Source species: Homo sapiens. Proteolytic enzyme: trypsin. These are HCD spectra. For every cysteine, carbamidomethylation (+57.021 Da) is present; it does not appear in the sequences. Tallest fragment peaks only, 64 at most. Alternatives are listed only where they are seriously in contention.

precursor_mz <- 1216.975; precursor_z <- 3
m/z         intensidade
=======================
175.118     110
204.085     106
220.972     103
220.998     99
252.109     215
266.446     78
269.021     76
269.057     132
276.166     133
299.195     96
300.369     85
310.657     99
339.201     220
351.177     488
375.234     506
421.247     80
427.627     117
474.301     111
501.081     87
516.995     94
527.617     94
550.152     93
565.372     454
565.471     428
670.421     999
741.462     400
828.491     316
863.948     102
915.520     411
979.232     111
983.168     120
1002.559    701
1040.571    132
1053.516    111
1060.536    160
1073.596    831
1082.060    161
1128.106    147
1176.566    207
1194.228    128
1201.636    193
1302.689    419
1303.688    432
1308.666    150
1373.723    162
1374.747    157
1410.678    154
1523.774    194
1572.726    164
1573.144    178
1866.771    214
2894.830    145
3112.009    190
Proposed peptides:
1) [Carbamyl]-HAVPTNSLAGNAYALTSPLQLLATQASSSAPVVVTR: good
Modifications: carbamylation on the N-terminus
Chemical formula: C159H262N46O52
Monoisotopic mass: 3647.9271 Da
Intensity explained: 66%
Bonds covered: 19 of 35
Precursor neutral mass: 3647.903 Da
Annotation: 175.118 = y1; 252.109 = b2; 276.166 = y2; 339.201 = int PLQ; 351.177 = b3; 375.234 = y3; 474.301 = y4; 565.372 = int PLQLL; 670.421 = y6; 741.462 = y7; 828.491 = y8; 915.520 = y9; 1002.559 = y10; 1073.596 = y11; 1082.060 = b21^2; 1176.566 = b12; 1201.636 = y12; 1302.689 = y13; 1303.688 = y13 isotope; 1373.723 = y14; 1410.678 = b14; 1523.774 = b15